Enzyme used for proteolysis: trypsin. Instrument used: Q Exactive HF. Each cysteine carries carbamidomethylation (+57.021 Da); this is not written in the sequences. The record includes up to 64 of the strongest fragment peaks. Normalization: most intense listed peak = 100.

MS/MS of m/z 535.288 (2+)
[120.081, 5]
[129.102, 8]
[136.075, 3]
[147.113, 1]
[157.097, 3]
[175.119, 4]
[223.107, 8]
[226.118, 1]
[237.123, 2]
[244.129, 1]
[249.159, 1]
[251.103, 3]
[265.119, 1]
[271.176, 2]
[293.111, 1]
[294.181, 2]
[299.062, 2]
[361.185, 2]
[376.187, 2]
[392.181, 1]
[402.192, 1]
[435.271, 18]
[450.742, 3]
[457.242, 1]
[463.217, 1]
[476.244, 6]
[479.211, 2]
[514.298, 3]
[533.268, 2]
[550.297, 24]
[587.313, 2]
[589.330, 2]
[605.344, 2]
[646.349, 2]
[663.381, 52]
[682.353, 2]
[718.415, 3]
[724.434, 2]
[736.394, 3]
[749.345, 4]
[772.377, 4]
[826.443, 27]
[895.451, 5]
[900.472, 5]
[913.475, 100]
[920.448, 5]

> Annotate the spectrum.
y1 at 175.119, y3 at 435.271, y4 at 550.297, y5 at 663.381, y6 at 826.443, y7 at 913.475, y7 2+ at 457.242, b2 at 157.097, b3 at 244.129, b8 at 895.451, y2-NH3 at 271.176, y4-NH3 at 533.268, y5-NH3 at 646.349, b3-H2O at 226.118, a2 at 129.102, int SY-CO at 223.107, int SY at 251.103, int LDF at 376.187, int YLD at 392.181, int SYLD at 479.211, immonium F at 120.081, immonium Y at 136.075

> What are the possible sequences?
1) GVSYLDFIR (confidence 99%)

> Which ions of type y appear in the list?
y1, y3, y4, y5, y6 and y7.